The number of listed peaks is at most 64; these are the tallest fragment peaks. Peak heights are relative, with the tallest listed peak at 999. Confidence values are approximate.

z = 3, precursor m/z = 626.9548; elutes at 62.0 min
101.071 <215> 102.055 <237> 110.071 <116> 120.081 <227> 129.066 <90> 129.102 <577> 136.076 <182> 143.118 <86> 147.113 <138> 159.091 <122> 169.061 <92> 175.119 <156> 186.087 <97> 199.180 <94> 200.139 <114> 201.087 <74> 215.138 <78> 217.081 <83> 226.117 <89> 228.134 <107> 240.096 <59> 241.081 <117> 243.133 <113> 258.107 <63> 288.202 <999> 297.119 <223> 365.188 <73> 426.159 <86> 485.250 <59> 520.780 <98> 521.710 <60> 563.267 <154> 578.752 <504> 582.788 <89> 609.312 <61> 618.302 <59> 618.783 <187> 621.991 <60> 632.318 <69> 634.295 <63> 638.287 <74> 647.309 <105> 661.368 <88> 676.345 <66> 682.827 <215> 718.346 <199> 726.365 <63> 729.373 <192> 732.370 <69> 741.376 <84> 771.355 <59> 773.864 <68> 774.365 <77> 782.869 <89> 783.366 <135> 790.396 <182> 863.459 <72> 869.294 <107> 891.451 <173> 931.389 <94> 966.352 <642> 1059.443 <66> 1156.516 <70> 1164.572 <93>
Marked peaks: [(147.113, "y1 +K"), (661.368, "y5"), (891.451, "y7 +TE"), (1164.572, "y9 +SW"), (582.788, "y9^2"), (647.309, "y10^2 +E"), (682.827, "y11^2 +A"), (718.346, "y12^2 +A"), (782.869, "y13^2 +E"), (129.102, "y1-18"), (773.864, "y13-18^2"), (169.061, "b2-18"), (297.119, "b3-18"), (426.159, "b4-18"), (102.055, "a1"), (101.071, "imm. Q"), (159.091, "imm. W"), (774.365, "y13-18^2+i"), (783.366, "y13^2+i")]
Candidate: EGQEAAESWTEWAKEK
Conf.: 99%
Not ruled out: none
Modified residues: none
Mass error: -0.3 ppm
Bond coverage: 8 of 15
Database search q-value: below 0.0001
Precursor neutral mass: 1877.843 Da
Stretches of unproven order: E1-Q3, S8-W9, T10-E11, W12-E15

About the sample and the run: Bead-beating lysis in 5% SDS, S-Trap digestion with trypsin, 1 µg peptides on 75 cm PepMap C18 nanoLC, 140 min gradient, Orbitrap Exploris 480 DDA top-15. Sample conditions: material: tempeh; extract: SDS lysate, S-Trap tryptic peptides. Digestion was done with trypsin. Mass spectrometer Orbitrap Exploris 480, fragmentation HCD.